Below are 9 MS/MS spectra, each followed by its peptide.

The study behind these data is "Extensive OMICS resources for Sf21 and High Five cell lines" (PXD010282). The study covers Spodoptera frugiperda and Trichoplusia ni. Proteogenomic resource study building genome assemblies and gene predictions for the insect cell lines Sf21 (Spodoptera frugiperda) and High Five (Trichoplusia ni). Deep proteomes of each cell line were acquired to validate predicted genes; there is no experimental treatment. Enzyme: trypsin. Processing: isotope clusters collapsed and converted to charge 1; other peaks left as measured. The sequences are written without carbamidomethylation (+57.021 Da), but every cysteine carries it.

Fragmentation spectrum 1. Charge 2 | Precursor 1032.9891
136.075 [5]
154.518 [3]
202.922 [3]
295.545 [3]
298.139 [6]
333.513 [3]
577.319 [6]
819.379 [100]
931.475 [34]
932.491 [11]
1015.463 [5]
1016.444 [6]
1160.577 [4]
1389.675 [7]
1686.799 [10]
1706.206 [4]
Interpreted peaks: 577.319 -> y5, 931.475 -> y8, 1160.577 -> y10, 1389.675 -> y12, 1686.799 -> y15, 1015.463 -> b9-H2O, 1016.444 -> b9-NH3, 298.139 -> int. PAE, 136.075 -> Imm-Y
Best match: YSQPAETQQTPQETSEIK
Estimated confidence: 90%
Alternatives: none in contention
Organism: Trichoplusia ni

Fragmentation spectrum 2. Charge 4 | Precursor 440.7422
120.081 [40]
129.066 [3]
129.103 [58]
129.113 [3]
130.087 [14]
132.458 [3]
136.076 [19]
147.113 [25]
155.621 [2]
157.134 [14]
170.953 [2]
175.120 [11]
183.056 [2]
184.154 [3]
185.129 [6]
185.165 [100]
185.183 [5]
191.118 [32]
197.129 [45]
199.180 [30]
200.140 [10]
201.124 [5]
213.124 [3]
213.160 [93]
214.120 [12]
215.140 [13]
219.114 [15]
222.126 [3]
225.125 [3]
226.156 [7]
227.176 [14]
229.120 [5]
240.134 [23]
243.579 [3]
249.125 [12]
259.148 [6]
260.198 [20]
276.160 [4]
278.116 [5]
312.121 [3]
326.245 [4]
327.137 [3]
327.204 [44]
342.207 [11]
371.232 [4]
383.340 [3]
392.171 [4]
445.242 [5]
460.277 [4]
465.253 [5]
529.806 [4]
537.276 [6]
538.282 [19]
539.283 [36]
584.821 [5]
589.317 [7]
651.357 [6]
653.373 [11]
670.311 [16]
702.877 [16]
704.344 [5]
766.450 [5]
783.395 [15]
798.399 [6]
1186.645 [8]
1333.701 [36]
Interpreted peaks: 147.113 -> y1, 260.198 -> y2, 460.277 -> y4, 589.317 -> y5, 704.344 -> y6, 465.253 -> y8++, 1186.645 -> y10, 1333.701 -> y11, 445.242 -> y11+++, 702.877 -> y12++, 129.103 -> y1-H2O, 130.087 -> y1-NH3, 371.232 -> y3-H2O, 222.126 -> y4-NH3++, 584.821 -> y10-H2O++, 225.125 -> b2-H2O, 215.140 -> a2, 120.081 -> Imm-F
Best match: ELLAFEKPKDEAELK
Estimated confidence: 99%
Alternatives: none in contention
Organism: Trichoplusia ni

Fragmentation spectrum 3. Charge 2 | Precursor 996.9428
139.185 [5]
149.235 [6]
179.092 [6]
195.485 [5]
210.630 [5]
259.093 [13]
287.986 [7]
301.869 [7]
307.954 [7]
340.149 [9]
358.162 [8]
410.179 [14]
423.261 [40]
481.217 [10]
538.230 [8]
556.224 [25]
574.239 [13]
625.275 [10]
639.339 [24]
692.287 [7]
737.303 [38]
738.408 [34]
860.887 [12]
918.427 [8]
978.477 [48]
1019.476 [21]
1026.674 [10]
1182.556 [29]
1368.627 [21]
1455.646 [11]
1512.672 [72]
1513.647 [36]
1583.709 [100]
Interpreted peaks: 918.427 -> y8, 1019.476 -> y9, 1368.627 -> y11, 1455.646 -> y12, 1512.672 -> y13, 1583.709 -> y14, 860.887 -> y15++, 410.179 -> b4, 481.217 -> b5, 538.230 -> b6, 625.275 -> b7
Best match: NASHAGSWYTENGNELSR
Estimated confidence: 90%
Alternatives: none in contention

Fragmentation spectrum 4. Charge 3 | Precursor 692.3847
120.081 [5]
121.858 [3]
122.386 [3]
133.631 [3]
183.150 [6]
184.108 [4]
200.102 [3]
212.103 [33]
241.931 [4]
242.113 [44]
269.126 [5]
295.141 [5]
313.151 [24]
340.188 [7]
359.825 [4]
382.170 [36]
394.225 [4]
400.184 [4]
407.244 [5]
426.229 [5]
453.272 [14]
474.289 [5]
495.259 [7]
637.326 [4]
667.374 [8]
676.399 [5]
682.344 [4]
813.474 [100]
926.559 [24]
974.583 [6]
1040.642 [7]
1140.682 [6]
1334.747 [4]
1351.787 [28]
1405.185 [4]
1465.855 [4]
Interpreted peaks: 474.289 -> y4, 813.474 -> y7, 407.244 -> y7++, 926.559 -> y8, 1140.682 -> y10, 1351.787 -> y12, 676.399 -> y12++, 1465.855 -> y13, 242.113 -> b2, 313.151 -> b3, 400.184 -> b4, 1334.747 -> y12-NH3, 295.141 -> b3-H2O, 382.170 -> b4-H2O, 495.259 -> b5-H2O, 184.108 -> int. PN-CO, 200.102 -> int. QA, 212.103 -> int. PN, 340.188 -> int. PLE, 453.272 -> int. LPLE
Best match: [Acetyl]-AQASLPNPNTLLPLELVDK
Estimated confidence: 99%
Alternatives: none in contention
Organism: Trichoplusia ni

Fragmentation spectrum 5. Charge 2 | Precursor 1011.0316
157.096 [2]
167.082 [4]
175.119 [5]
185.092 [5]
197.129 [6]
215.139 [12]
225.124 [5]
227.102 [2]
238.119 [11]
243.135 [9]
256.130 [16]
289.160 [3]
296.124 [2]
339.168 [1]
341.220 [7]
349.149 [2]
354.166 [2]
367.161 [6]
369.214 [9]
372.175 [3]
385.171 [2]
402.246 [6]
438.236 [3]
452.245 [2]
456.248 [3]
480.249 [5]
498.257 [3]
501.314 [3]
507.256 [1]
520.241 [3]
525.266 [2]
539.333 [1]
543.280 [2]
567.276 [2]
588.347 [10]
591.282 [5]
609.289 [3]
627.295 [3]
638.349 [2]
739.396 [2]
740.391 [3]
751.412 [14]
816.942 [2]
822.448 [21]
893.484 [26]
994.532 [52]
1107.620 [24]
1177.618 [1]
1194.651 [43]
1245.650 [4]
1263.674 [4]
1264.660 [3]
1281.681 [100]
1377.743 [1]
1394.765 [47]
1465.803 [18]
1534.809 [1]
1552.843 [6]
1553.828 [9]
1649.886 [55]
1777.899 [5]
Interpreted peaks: 175.119 -> y1, 289.160 -> y2, 402.246 -> y3, 501.314 -> y4, 588.347 -> y5, 751.412 -> y6, 822.448 -> y7, 893.484 -> y8, 994.532 -> y9, 1107.620 -> y10, 1194.651 -> y11, 1281.681 -> y12, 1394.765 -> y13, 1465.803 -> y14, 1552.843 -> y15, 1649.886 -> y16, 243.135 -> b2, 372.175 -> b3, 627.295 -> b6, 1177.618 -> y11-NH3, 1263.674 -> y12-H2O, 1264.660 -> y12-NH3, 1377.743 -> y13-NH3, 225.124 -> b2-H2O, 354.166 -> b3-H2O, 609.289 -> b6-H2O, 215.139 -> a2, 157.096 -> int. PS-CO, 167.082 -> int. PS-H2O, 185.092 -> int. PS, 227.102 -> int. EP, 238.119 -> int. PSA-H2O, 256.130 -> int. PSA, 369.214 -> int. PSAL, 385.171 -> int. EPSA, 456.248 -> int. PSALS, 543.280 -> int. PSALSS
Best match: ELEPSALSSLTAAYSVLNR
Estimated confidence: 99%
Alternatives: none in contention
Organism: Trichoplusia ni

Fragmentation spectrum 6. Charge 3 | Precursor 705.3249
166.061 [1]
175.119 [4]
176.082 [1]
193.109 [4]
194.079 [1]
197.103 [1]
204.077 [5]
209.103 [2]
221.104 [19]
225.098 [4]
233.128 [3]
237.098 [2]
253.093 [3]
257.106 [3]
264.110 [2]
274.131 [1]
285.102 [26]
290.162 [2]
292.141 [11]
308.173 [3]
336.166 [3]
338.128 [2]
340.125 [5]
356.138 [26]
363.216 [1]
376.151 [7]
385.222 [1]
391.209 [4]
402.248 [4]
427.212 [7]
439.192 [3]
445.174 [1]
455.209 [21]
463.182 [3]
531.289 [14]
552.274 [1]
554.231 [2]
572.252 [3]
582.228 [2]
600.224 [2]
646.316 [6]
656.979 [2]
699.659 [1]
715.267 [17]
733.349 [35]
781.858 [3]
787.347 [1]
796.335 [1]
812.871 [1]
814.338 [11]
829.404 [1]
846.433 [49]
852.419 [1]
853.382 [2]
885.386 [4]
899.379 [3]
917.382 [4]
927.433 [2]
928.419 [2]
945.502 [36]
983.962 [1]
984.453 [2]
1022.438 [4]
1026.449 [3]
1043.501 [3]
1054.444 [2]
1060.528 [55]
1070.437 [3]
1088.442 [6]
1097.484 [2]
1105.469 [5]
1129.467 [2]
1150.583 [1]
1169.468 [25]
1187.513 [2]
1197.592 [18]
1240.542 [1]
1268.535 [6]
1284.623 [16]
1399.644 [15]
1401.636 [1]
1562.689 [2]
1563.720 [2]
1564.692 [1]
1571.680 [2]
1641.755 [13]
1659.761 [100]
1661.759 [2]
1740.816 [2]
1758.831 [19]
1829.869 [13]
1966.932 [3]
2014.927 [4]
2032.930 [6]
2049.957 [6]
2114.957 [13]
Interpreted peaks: 175.119 -> y1, 402.248 -> y3, 531.289 -> y4, 646.316 -> y5, 733.349 -> y6, 846.433 -> y7, 945.502 -> y8, 1060.528 -> y9, 1197.592 -> y10, 1284.623 -> y11, 1399.644 -> y12, 781.858 -> y13++, 1659.761 -> y14, 1758.831 -> y15, 1829.869 -> y16, 1966.932 -> y17, 983.962 -> y17++, 285.102 -> b2, 356.138 -> b3, 455.209 -> b4, 917.382 -> b8, 1054.444 -> b9, 1169.468 -> b10, 1268.535 -> b11, 385.222 -> y3-NH3, 829.404 -> y7-NH3, 1043.501 -> y9-NH3, 1641.755 -> y14-H2O, 1740.816 -> y15-H2O, 221.104 -> b2-CH4SO, 292.141 -> b3-CH4SO, 338.128 -> b3-H2O, 391.209 -> b4-CH4SO, 853.382 -> b8-CH4SO, 899.379 -> b8-H2O, 1105.469 -> b10-CH4SO, 257.106 -> a2, 427.212 -> a4, 1026.449 -> a9, 1240.542 -> a11, 197.103 -> int. SH-CO, 209.103 -> int. HA, 225.098 -> int. SH, 253.093 -> int. HD, 308.173 -> int. HAV, 340.125 -> int. DSH, 376.151 -> int. PYD, 439.192 -> int. SHDV, 463.182 -> int. PYDS, 715.267 -> int. PYDSHD
Best match: M[Oxidation]HAVPYDSHDVLSDENLR
Estimated confidence: 99%
Alternatives: none in contention

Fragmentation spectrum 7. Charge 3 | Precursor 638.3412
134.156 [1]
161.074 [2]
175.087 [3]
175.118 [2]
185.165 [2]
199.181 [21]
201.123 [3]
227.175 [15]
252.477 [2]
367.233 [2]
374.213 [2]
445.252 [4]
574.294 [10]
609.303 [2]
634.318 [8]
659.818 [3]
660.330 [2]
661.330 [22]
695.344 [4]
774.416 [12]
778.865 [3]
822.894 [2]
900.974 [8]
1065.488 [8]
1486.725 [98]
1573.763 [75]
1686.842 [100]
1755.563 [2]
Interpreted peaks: 175.118 -> y1, 634.318 -> y6, 609.303 -> y11++, 659.818 -> y12++, 695.344 -> y13++, 1486.725 -> y14, 1573.763 -> y15, 1686.842 -> y16, 227.175 -> b2, 778.865 -> y15-NH3++, 199.181 -> a2, 201.123 -> int. LS
Best match: LLLSPATQSRPDSSSTPR
Estimated confidence: 90%
Alternatives: none in contention
Organism: Trichoplusia ni

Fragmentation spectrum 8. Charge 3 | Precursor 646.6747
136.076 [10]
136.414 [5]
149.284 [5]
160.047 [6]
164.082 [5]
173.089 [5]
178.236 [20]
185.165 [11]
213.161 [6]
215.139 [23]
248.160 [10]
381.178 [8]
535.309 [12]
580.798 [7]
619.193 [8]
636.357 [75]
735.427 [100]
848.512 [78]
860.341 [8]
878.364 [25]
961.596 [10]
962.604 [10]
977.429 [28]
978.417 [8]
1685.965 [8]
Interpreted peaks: 248.160 -> y2, 535.309 -> y5, 636.357 -> y6, 735.427 -> y7, 848.512 -> y8, 961.596 -> y9, 878.364 -> b8, 977.429 -> b9, 860.341 -> b8-H2O, 215.139 -> a2, 185.165 -> int. VI-CO, 213.161 -> int. VI, 962.604 -> y9 isotope
Best match: ELSSM[Oxidation]AQDVIIVTSSLTK
Estimated confidence: 90%
Alternatives: none in contention
Organism: Trichoplusia ni

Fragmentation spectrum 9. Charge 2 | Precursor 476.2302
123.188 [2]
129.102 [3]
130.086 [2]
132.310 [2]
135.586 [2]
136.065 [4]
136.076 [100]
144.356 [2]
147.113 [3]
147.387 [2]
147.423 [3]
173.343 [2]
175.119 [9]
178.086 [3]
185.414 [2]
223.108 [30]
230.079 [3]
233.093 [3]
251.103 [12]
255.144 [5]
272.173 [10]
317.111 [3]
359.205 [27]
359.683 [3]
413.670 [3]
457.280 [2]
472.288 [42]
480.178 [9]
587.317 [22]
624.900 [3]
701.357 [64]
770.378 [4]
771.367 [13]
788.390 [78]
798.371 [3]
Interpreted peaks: 175.119 -> y1, 272.173 -> y2, 359.205 -> y3, 472.288 -> y4, 587.317 -> y5, 701.357 -> y6, 788.390 -> y7, 251.103 -> b2, 480.178 -> b4, 255.144 -> y2-NH3, 770.378 -> y7-H2O, 771.367 -> y7-NH3, 233.093 -> b2-H2O, 223.108 -> a2, 230.079 -> int. ND, 317.111 -> int. SND, 136.076 -> Imm-Y
Best match: YSNDISPR
Estimated confidence: 99%
Alternatives: none in contention